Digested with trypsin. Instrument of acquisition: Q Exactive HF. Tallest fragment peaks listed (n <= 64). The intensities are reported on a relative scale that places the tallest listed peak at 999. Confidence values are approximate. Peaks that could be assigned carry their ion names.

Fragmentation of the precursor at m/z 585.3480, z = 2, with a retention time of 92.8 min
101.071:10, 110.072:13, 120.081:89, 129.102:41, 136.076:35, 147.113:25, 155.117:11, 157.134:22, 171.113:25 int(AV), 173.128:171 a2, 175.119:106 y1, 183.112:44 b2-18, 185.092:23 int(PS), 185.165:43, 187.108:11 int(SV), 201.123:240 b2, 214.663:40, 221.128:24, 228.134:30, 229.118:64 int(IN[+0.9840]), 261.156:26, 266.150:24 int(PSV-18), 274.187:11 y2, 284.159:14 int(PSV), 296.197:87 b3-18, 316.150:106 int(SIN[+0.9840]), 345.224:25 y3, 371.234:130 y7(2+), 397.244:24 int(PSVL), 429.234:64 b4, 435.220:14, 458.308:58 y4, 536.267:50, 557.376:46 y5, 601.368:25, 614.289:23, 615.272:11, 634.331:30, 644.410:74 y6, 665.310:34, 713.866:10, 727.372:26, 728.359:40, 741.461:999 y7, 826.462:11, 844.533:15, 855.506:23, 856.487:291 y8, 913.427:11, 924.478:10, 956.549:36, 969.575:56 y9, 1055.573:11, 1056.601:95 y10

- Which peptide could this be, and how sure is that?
  1. LSIN[+0.9840]PSVLAVR, probability 0.99

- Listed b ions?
  b2 and b4.

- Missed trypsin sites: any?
  None present.